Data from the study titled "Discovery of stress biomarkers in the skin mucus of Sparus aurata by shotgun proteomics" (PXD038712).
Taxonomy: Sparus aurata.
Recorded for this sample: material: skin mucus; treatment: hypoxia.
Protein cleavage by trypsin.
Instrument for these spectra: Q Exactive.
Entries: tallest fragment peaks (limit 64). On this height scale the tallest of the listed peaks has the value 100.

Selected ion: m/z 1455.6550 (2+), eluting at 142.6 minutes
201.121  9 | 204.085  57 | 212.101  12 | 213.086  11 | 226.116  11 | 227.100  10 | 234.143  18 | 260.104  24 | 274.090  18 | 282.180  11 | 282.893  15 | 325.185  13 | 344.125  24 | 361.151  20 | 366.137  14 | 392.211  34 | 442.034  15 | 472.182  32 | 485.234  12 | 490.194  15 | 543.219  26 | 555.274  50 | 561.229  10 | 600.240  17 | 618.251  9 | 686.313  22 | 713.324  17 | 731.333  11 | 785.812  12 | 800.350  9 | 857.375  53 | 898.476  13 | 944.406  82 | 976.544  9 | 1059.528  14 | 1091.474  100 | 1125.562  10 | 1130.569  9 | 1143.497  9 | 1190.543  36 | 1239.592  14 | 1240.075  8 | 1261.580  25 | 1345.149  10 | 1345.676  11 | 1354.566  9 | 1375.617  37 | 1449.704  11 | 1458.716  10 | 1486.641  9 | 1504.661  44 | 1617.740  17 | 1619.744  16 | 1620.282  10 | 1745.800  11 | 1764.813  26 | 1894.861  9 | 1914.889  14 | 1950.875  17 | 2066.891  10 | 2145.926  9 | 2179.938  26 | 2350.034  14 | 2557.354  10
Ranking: {"ETMQAGIDNGEFIENAVFSGNMYGTSK": "99%"}
Elemental formula: C124H188N32O45S2
Monoisotopic mass: 2909.2848 Da
Bonds covered: 19 of 26
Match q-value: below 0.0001
From protein: Guanylate kinase (GUK1, A0A671TWK8)
Species: Sparus aurata
Precursor neutral mass: 2909.295 Da
Stretches of unproven order: E1-Q4, D8-N9, G10-E11, G24-T25, S26-K27
Identified fragments: b2-H2O (213.086) | y2 (234.143) | internal-MQ (260.104) | b3-H2O (344.125) | internal-TMQ (361.151) | y4 (392.211) | b4-H2O (472.182) | b4 (490.194) | b5-H2O (543.219) | y5 (555.274) | b5 (561.229) | b6-H2O (600.240) | b6 (618.251) | y6 (686.313) | b7-H2O (713.324) | b7 (731.333) | y7 (800.350) | y8 (857.375) | y9 (944.406) | y10 (1091.474) | y11 (1190.543) | y12 (1261.580) | y13 (1375.617) | y14-H2O (1486.641) | y14 (1504.661) | y15 (1617.740) | y16 (1764.813) | y18 (1950.875) | y20 (2179.938) | y22 (2350.034)